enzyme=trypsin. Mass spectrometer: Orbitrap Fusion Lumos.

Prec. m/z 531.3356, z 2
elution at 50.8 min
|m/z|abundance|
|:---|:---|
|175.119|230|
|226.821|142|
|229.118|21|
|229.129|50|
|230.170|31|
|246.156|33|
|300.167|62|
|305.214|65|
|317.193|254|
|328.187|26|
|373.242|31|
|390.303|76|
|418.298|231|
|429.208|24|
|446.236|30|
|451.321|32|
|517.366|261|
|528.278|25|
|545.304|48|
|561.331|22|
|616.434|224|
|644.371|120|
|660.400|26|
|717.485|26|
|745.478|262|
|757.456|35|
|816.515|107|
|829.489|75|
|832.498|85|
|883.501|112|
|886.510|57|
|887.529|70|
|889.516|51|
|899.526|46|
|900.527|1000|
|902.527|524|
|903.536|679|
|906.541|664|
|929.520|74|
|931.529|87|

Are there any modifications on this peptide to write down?
Yes, the peptide is modified: a TMTpro tag on the N-terminus.

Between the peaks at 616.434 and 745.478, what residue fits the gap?
The difference is 129.044, which corresponds to glutamate (E), residue mass 129.043.

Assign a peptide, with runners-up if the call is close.
1) (+304.21)-IVVEAAR | 99%

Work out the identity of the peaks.
m/z 745.478: b(4)
m/z 517.366: b(2)
m/z 317.193: y(3)
m/z 418.298: b(1)
m/z 175.119: y(1)
m/z 616.434: b(3)
m/z 644.371: y(6)
m/z 816.515: b(5)
m/z 390.303: a(1)
m/z 305.214: whole tag
m/z 300.167: y(3)-NH3
m/z 229.129: y(2)-NH3
m/z 545.304: y(5)
m/z 246.156: y(2)
m/z 446.236: y(4)
m/z 328.187: internal VVE
m/z 717.485: a(4)
m/z 528.278: y(5)-NH3
m/z 429.208: y(4)-NH3

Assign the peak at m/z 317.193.
m/z 317.193 is assigned as y(3), that is, the last 3 residues (AAR), charge 1+.

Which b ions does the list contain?
b1, b2, b3, b4 and b5.

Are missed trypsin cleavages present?
The peptide contains none.